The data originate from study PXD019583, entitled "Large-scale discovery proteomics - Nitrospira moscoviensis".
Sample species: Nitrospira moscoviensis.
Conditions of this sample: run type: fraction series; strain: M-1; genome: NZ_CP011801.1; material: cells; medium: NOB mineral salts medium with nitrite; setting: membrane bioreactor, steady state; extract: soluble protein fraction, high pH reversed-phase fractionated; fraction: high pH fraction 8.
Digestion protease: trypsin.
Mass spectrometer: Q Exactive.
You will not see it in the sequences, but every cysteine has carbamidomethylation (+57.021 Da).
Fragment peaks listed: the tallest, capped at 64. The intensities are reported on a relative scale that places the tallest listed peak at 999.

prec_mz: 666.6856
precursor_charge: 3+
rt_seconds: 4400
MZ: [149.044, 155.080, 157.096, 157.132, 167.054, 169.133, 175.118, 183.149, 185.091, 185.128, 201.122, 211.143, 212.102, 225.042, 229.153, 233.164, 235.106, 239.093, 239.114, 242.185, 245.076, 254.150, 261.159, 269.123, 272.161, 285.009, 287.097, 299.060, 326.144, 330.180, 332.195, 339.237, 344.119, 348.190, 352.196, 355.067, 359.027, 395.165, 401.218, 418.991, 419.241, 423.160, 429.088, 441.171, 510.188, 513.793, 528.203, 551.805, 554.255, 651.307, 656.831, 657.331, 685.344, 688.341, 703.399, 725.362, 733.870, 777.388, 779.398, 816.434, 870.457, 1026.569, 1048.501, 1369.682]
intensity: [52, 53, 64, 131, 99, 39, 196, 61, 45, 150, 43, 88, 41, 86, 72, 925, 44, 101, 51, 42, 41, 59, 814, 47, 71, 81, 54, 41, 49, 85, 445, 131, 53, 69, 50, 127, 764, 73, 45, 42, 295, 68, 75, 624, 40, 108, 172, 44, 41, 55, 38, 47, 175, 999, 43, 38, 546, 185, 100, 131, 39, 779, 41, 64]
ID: FLALSPGGGGDPLKPGDMIR (very high)
Precursor mass error: -2.7 ppm
Cleavages seen: 11 of 19
Organism: Nitrospira moscoviensis
Order not fixed by the main ion series: F1-L2, G8-D11, P12-L13, P15-D17, M18-I19
Annotation: 175.118: y1; 419.241: y3; 688.341: y6; 816.434: y7; 1026.569: y9; 513.793: y9²⁺; 656.831: y13²⁺; 1369.682: y14; 685.344: y14²⁺; 733.870: y15²⁺; 777.388: y16²⁺; 261.159: b2; 332.195: b3; 725.362: y15-NH3²⁺; 233.164: a2; 155.080: int PG; 157.096: int SP-CO; 157.132: int LA-CO; 183.149: int PL-CO; 185.091: int SP; 185.128: int LA; 201.122: int LS; 211.143: int PL; 212.102: int PGG; 242.185: int LK; 254.150: int ALS-H2O; 269.123: int PGGG; 272.161: int ALS; 287.097: int GGGD; 326.144: int PGGGG; 339.237: int PLK; 441.171: int PGGGGD; 657.331: y13²⁺ M+1